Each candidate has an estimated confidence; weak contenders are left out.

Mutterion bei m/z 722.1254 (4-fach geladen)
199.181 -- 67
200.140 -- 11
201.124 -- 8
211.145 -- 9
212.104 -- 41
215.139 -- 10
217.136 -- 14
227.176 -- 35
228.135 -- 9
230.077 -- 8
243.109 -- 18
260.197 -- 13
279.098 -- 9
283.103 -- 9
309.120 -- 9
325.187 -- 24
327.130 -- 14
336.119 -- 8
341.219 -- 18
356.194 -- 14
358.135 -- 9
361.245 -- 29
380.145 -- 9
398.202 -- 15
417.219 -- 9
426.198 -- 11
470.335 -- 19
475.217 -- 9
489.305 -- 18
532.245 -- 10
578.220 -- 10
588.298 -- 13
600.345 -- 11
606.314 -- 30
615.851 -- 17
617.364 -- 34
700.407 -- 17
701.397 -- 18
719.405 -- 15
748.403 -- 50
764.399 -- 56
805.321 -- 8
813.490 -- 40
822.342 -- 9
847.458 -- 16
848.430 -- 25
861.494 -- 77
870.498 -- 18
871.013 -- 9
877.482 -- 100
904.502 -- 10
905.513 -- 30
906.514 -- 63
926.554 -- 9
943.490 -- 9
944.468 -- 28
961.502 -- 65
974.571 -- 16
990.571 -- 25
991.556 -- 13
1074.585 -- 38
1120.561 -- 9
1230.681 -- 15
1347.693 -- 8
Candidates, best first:
#1 LLYDTLQNILMGYDNQIIM[+15.9949]QQTLK, high, 85%
#2 LLYDTLQNILM[+15.9949]GYDNQIIMQQTLK, very low, 15%
The peaks do not settle the modification site.
Modified residues: oxidation on M19; Elemental formula: C128H209N31O40S2; Precursor error: +0.4 ppm; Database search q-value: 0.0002; Taxon: Sordaria macrospora; Measured neutral mass: 2884.472 Da; Residues whose order the peaks leave open: Y3-T5, L10-Y13, D14-Q16, L23-K24
Fragment annotation under the best match: 199.181 [a2] | 200.140 [internal-NI-CO] | 215.139 [internal-TL] | 227.176 [b2] | 228.135 [internal-NI] | 230.077 [internal-DN] | 243.109 [internal-QN] | 260.197 [y2] | 279.098 [internal-YD] | 336.119 [internal-GYD] | 341.219 [internal-NIL] | 356.194 [internal-LQN] | 358.135 [internal-DNQ] | 361.245 [y3] | 380.145 [internal-YDT] | 489.305 [y4] | 588.298 [b5-H2O] | 606.314 [b5] | 617.364 [y5] | 719.405 [b6] | 764.399 [y6] | 813.490 [y7-CH4SO] | 847.458 [b7] | 877.482 [y7] | 943.490 [b8-H2O] | 944.468 [b8-NH3] | 961.502 [b8] | 990.571 [y8] | 1074.585 [b9] | 1347.693 [y11]

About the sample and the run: The sample material stems from Sordaria macrospora. Conditions of this sample: material: mycelium; medium: Sordaria Westergaard's medium with 50 nM biotin and 40 mg/L arginine; time: 4 days growth; treatment: biotin boost 10 µM, 30 min; extract: biotin affinity purification (Strep-Tactin). Digestion: trypsin. Instrument | Q Exactive HF. Fragment m/z values are singly charged equivalents where a charge could be assigned, and as recorded otherwise.